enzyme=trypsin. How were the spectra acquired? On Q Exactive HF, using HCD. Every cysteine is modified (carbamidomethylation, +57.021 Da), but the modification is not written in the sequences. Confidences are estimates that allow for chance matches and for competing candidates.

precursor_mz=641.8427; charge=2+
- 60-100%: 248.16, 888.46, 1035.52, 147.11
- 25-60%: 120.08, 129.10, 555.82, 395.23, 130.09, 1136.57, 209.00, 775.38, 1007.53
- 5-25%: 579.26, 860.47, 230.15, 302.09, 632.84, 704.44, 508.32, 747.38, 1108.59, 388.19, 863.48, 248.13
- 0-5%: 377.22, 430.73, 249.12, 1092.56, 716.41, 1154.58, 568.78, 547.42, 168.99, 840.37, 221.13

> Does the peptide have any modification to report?
No, none.

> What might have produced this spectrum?
- GDSYRPVIFTK 0.99

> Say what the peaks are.
120.08  imm F
129.10  y1-H2O
130.09  y1-NH3
147.11  y1
221.13  int. FT-CO
230.15  y2-H2O
248.16  y2
249.12  int. FT
377.22  y3-H2O
388.19  b7++
395.23  y3
508.32  y4
555.82  y9++
579.26  b5
632.84  precursor-H2O++
704.44  y6
747.38  a7
775.38  b7
860.47  a8
888.46  b8
1007.53  a9
1035.52  b9
1136.57  b10

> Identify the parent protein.
Peptide methionine sulfoxide reductase MsrA (msrA, A0A3Q8CYM4, Liquorilactobacillus hordei), residues 94 to 104.